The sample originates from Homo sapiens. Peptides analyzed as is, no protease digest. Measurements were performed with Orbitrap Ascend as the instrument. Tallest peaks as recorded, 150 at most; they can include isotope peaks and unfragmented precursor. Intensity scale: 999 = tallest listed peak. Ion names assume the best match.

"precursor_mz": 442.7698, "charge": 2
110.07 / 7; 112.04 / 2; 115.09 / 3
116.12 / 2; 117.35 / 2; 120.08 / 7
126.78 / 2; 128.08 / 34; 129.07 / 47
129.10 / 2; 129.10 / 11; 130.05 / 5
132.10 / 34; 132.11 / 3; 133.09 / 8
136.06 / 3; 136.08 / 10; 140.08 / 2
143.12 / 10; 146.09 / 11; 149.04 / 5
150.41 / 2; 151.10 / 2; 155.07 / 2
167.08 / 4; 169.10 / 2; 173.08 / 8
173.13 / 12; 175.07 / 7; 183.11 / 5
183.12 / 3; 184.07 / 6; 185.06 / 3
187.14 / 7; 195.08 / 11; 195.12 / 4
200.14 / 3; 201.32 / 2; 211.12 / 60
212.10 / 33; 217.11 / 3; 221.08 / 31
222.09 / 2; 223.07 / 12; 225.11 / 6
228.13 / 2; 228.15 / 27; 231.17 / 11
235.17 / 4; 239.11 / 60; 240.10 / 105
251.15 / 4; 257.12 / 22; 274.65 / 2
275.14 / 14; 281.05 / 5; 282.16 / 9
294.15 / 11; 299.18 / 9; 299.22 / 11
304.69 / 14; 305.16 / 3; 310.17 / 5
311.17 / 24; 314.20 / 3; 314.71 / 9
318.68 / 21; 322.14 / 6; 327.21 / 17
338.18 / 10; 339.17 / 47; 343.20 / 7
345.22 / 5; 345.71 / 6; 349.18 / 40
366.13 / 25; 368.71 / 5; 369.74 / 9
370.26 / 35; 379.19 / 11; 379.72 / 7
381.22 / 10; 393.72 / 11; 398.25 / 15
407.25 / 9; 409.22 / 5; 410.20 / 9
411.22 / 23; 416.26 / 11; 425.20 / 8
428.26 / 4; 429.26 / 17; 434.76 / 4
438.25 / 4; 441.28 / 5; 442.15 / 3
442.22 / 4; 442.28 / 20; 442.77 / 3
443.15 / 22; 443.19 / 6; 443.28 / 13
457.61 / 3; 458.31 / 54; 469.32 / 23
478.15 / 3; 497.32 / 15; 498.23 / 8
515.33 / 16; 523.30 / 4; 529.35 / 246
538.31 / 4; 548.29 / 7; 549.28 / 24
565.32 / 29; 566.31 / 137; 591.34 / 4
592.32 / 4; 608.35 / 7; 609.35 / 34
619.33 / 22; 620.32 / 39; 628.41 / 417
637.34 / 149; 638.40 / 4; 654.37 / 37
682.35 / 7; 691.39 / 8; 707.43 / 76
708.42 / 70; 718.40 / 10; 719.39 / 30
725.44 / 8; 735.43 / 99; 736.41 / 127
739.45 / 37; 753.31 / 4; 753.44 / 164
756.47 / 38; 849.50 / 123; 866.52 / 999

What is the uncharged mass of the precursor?
883.525 Da, obtained as 2 × (m/z − 1.00728).

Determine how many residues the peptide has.
A total of 8 residues.

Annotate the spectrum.
132.10: y_1 +L | 231.17: y_2 +V | 458.31: y_4 +RA | 529.35: y_5 +A | 628.41: y_6 +V | 314.71: y_6²⁺ | 756.47: y_7 +Q | 257.12: b_2 +QQ | 654.37: b_6 | 753.44: b_7 +V | 739.45: y_7-NH3 | 239.11: b_2-H2O | 240.10: b_2-NH3 | 338.18: b_3-H2O | 339.17: b_3-NH3 | 409.22: b_4-H2O | 410.20: b_4-NH3 | 565.32: b_5-H2O | 566.31: b_5-NH3 | 637.34: b_6-NH3 | 318.68: b_6-H2O²⁺ | 735.43: b_7-H2O | 736.41: b_7-NH3 | 725.44: a_7 | 442.77: p²⁺ | 200.14: int. QV-CO | 228.13: int. QV | 228.15: int. AR | 299.18: int. ARA | 327.21: int. VAR | 398.25: int. VARA

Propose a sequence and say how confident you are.
QQVARAVL - very strong

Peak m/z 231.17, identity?
The peak at m/z 231.17 belongs to y_2, i.e. the last 2 residues (VL), charge 1+.

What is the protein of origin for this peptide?
Basement membrane-specific heparan sulfate proteoglycan core protein (HSPG2, P98160), residues 1941 to 1948.

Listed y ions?
y1, y2, y4, y5, y6 and y7.